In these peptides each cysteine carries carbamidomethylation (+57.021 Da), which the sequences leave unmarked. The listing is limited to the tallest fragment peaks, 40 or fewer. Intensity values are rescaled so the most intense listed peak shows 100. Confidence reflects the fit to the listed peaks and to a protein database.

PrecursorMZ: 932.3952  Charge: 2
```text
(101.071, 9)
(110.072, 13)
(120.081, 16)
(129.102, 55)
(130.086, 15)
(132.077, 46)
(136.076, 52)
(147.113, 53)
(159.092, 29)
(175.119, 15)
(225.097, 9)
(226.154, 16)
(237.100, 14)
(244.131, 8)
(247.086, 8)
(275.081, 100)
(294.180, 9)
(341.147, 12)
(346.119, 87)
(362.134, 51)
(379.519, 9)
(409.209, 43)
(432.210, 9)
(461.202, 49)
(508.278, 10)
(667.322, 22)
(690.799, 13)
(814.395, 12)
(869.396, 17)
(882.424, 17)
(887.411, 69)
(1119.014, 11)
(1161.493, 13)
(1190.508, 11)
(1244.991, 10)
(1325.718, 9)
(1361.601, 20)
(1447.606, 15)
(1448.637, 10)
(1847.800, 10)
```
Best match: NCAASGLCDTFGNMAFK (99%)
Calculated mass: 1862.7750 Da
Matched intensity: 39%
Bond coverage: 7 of 16
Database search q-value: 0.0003
Source protein: Uncharacterized protein (Tb04.3I12.240, Q583F4)
Protein positions: 134-150
Species: Trypanosoma brucei
Observed mass: 1862.776 Da
Order taken from the database: N1-C2, A4-L7, C8-T10, G12-A15
Matched peaks:
```text
(101.071, 9) <unknown>
(110.072, 13) <unknown>
(120.081, 16) <imm. F>
(129.102, 55) <y1-H2O>
(130.086, 15) <y1-NH3>
(132.077, 46) <unknown>
(136.076, 52) <unknown>
(147.113, 53) <y1>
(159.092, 29) <unknown>
(175.119, 15) <unknown>
(225.097, 9) <unknown>
(226.154, 16) <unknown>
(237.100, 14) <unknown>
(244.131, 8) <unknown>
(247.086, 8) <a2>
(275.081, 100) <b2>
(294.180, 9) <y2>
(341.147, 12) <unknown>
(346.119, 87) <b3>
(362.134, 51) <unknown>
(379.519, 9) <unknown>
(409.209, 43) <unknown>
(432.210, 9) <unknown>
(461.202, 49) <unknown>
(508.278, 10) <unknown>
(667.322, 22) <y6>
(690.799, 13) <unknown>
(814.395, 12) <y7>
(869.396, 17) <unknown>
(882.424, 17) <unknown>
(887.411, 69) <unknown>
(1119.014, 11) <unknown>
(1161.493, 13) <unknown>
(1190.508, 11) <y10>
(1244.991, 10) <unknown>
(1325.718, 9) <unknown>
(1361.601, 20) <unknown>
(1447.606, 15) <unknown>
(1448.637, 10) <unknown>
(1847.800, 10) <unknown>
```

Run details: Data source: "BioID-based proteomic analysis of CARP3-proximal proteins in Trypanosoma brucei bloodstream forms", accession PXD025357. Material from Trypanosoma brucei was analysed. Sample conditions: material: cells; time: bloodstream form. Peptides were produced with trypsin as the protease. The data come from Q Exactive. Fragment m/z values are singly charged equivalents where a charge could be assigned, and as recorded otherwise.